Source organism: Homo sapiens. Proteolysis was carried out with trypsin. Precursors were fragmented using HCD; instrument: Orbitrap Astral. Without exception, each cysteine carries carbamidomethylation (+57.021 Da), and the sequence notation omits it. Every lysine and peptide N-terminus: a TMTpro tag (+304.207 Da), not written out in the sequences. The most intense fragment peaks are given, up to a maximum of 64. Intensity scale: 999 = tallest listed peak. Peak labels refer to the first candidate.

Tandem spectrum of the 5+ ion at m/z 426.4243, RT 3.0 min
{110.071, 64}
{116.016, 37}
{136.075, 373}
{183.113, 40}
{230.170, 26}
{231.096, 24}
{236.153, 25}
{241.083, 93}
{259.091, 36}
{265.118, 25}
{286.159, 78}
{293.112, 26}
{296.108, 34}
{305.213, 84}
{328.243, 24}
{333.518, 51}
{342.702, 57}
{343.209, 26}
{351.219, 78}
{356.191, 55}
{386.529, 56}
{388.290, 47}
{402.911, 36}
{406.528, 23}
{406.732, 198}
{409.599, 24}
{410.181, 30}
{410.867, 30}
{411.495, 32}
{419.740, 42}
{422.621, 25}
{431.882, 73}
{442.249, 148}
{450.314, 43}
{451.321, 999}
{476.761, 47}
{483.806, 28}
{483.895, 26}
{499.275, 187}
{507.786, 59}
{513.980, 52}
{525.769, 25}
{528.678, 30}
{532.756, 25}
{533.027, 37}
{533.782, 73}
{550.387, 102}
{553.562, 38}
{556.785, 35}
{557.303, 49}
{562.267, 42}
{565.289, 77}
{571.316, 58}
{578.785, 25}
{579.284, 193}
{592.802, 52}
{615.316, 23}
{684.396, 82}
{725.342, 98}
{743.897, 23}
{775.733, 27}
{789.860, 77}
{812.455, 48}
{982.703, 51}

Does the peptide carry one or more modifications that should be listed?
No reportable modification.

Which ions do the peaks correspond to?
H immonium at 110.071, Y immonium at 136.075, internal EE-CO at 231.096, internal EE-H2O at 241.083, internal EE at 259.091, internal YE-CO at 265.118, b2^2+ at 286.159, internal YE at 293.112, intact tag at 305.213, b3^2+ at 342.702, b4^2+ at 406.732, b5^2+ at 442.249, y1 at 451.321, b6^2+ at 499.275, y2 at 550.387, b2 at 571.316, b7^2+ at 579.284, b3 at 684.396, b9^2+ at 725.342, b10^2+ at 789.860, b4 at 812.455

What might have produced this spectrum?
HELQANCYEEVK
Confidence: 99%

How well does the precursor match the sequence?
The deviation from the calculated m/z of 426.4256 is -3.0 ppm.

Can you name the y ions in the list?
y1 and y2.

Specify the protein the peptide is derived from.
Cofilin-1 (CFL1, P23528), residues 133 to 144.

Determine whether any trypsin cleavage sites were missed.
No.